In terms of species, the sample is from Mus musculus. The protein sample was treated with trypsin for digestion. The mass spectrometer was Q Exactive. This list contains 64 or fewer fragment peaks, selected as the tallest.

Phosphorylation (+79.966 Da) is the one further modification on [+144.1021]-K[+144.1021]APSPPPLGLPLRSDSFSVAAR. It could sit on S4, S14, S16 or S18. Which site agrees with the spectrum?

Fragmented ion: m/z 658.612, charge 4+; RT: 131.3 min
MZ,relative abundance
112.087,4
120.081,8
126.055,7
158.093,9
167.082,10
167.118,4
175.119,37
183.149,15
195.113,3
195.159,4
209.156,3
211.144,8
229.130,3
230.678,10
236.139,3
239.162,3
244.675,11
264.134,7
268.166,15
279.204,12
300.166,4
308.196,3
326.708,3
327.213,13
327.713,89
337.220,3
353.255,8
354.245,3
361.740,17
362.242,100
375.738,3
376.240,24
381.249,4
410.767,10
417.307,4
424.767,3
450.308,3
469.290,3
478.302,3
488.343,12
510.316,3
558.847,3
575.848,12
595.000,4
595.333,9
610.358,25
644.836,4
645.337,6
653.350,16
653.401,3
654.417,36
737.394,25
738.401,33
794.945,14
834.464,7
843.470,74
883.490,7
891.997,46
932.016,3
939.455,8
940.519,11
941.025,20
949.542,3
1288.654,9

The modification lies on S4, hence [+144.1021]-K[+144.1021]APS[+79.9663]PPPLGLPLRSDSFSVAAR. Ion evidence (y14++ at 738.401, y16++ at 843.470 and y17++ at 891.997) fits S4, not S14. There is a fit between y14++ at 738.401, y16++ at 843.470 and y17++ at 891.997 and S4, and none between y14++ at 738.401, y16++ at 843.470 and y17++ at 891.997 and S16. Ion evidence (y14++ at 738.401, y16++ at 843.470 and y17++ at 891.997) fits S4, not S18.

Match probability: 99%
Peak identities: 112.087 imm(R-NH3) | 120.081 imm(F) | 158.093 y1-NH3 | 167.118 PP-CO internal | 175.119 y1 | 183.149 PL-CO internal | 195.113 PP internal | 209.156 b1++ | 211.144 PL internal | 229.130 y2-NH3 | 244.675 b2++ | 268.166 PLG internal | 300.166 y3-NH3 | 308.196 PPL internal | 327.713 b4-H3PO4++ | 376.240 b5-H3PO4++ | 381.249 PLGL internal | 417.307 b1 | 424.767 b6-H3PO4++ | 478.302 PPLGL internal | 488.343 b2 | 595.000 y17+++ | 644.836 y12-NH3++ | 645.337 y12-NH3++ iso1 | 653.350 y12++ | 654.417 b4-H3PO4 | 737.394 y7 | 738.401 y14++ | 794.945 y15++ | 834.464 y16-H2O++ | 843.470 y16++ | 883.490 y17-NH3++ | 891.997 y17++ | 932.016 y18-NH3++ | 939.455 y9 | 940.519 y18++ | 941.025 y18++ iso1 | 1288.654 y12-NH3